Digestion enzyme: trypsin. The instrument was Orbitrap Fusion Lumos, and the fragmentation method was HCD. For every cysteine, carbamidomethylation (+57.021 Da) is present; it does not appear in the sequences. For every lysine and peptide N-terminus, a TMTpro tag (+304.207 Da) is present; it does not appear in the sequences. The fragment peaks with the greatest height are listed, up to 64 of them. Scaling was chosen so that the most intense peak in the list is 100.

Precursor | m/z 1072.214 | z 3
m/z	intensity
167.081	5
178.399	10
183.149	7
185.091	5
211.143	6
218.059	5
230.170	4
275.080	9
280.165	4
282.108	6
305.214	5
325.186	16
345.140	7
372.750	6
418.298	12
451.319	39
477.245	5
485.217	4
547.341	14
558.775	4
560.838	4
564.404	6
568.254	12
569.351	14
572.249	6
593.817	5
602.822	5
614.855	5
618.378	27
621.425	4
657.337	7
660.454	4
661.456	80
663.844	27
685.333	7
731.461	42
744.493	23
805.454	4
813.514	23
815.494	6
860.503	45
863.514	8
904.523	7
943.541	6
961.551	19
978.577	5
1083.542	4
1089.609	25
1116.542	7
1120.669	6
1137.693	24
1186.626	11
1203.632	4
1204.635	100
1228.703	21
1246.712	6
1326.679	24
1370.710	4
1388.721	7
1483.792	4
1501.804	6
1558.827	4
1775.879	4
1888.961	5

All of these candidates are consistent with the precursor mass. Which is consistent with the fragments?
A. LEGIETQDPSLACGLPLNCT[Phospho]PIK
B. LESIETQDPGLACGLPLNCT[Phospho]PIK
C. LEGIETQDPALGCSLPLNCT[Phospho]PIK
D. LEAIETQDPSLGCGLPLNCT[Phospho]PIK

LEAIETQDPSLGCGLPLNCT[Phospho]PIK, option D. Series b and y, matched ions: 12 for A, 12 for B, 11 for C and 20 for D.

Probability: 0.99
Annotation:
1204.635 b8
661.456 y3
860.503 b5
731.461 b4
451.319 y1
618.378 b3
663.844 y8++
1089.609 b7
1326.679 y8
744.493 y4-H3PO4
1228.703 y8-H3PO4
961.551 b6
325.186 PLN internal
547.341 b2
418.298 b1
1186.626 b8-H2O
275.080 NC internal
183.149 LP-CO internal
904.523 y5-H3PO4
1388.721 b10
345.140 TQD internal
1116.542 y6
372.750 y4-H3PO4++
211.143 LP internal
572.249 PSLGCG internal
943.541 b6-H2O
564.404 y2
1501.804 b11
305.214 tag ion
218.059 GC internal
1888.961 b15
167.081 PS-H2O internal
614.855 y8-H3PO4++
185.091 PS internal
1370.710 b10-H2O
1775.879 b14
485.217 PLNC internal
558.775 y6++
1558.827 b12
1483.792 b11-H2O